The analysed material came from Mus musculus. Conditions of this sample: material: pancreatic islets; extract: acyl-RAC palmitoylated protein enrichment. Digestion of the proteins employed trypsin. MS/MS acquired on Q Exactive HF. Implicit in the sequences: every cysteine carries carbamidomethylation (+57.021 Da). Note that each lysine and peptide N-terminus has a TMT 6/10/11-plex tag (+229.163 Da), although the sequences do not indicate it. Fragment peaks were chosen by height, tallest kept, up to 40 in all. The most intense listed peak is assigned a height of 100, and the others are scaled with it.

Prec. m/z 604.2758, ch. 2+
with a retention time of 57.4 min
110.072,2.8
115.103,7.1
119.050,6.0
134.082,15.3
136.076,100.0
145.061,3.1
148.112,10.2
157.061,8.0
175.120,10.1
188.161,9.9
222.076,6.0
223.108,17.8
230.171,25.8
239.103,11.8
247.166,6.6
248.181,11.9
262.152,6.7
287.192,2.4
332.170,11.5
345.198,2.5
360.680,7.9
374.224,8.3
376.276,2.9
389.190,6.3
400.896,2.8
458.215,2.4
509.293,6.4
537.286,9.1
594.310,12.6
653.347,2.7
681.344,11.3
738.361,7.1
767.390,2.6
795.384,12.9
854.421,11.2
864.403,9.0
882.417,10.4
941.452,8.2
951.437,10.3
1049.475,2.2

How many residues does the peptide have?
Peptide length = 11 residues.

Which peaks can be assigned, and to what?
- 239.10: y2 +YG
- 287.19: b1 +G
- 374.22: b2 +S
- 537.29: b3 +Y
- 594.31: b4 +G
- 681.34: b5 +S
- 738.36: b6 +G
- 795.38: b7 +G
- 882.42: b8 +S
- 864.40: b8-18
- 951.44: b9-18
- 509.29: a3
- 653.35: a5
- 767.39: a7
- 854.42: a8
- 145.06: GS internal
- 136.08: Imm-Y
- 230.17: tag ion

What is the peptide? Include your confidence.
GSYGSGGSSYG
Probability: 0.99

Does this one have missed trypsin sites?
No missed cleavages.

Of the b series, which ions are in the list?
b1, b2, b3, b4, b5, b6, b7 and b8.

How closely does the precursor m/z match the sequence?
Compared with the calculated m/z (604.2751), the error amounts to +1.2 ppm.

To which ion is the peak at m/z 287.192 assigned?
m/z 287.192 = b1; the first residue (G), charge 1+.